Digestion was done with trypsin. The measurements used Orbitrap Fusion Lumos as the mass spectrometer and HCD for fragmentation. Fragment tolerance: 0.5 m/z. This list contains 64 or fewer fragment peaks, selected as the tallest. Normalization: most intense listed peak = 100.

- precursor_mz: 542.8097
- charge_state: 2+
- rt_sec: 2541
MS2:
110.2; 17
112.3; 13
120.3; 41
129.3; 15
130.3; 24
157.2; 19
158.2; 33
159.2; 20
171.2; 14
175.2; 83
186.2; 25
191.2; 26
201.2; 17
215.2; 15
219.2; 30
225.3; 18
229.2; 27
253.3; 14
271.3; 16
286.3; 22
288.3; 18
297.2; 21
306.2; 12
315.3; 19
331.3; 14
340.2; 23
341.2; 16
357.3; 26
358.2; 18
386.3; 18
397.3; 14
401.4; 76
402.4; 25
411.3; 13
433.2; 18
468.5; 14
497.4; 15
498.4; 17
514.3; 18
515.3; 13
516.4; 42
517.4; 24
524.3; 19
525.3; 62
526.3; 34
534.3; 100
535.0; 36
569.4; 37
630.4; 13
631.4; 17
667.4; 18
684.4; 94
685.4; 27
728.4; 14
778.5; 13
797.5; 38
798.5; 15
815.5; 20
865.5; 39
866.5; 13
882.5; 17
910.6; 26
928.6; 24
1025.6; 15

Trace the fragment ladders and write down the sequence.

For precursor m/z 542.8097 and charge 2+: neutral mass 1083.605 Da.

y series read C-terminus first; origin at water plus a proton (19.018):
y1 175.2: +156.2 = R
y2 288.3: +113.1 = L/I
y3 401.4: +113.1 = L/I
y4 516.4: +115.0 = D
y5 631.4: +115.0 = D
y6 728.4: +97.0 = P
y7 815.5: +87.1 = S
y8 928.6: +113.1 = L/I
Intact peptide (MH+) less the final y ion: 156.0 = R

From a start of one proton (1.007), the b ions read from the N-terminal end:
b 357.3: +356.3 = a gap that this step does not resolve
b 569.4: +212.1 = a mass that would fit D + P, or L/I + V
b 684.4: +115.0 = D
b 797.5: +113.1 = L/I
b 910.6: +113.1 = L/I
From the last b ion up to MH+ less water: 156.0 = R

It matches RLSPDDLLR, which is 1083.604 Da by calculation. The masses do not tell L from I, so that choice is not read from the ladders.

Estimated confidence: very high
Annotated peaks:
a1: 129.3
y1-H2O: 157.2
y1: 175.2
b2-NH3: 253.3
y2-NH3: 271.3
y2: 288.3
b3-NH3: 340.2
b3: 357.3
y3: 401.4
y3 13C: 402.4
y4-H2O: 498.4
y4: 516.4
b5: 569.4
y5: 631.4
b6-NH3: 667.4
b6: 684.4
b6 13C: 685.4
y6: 728.4
b7: 797.5
y7: 815.5
a8: 882.5
b8: 910.6
y8: 928.6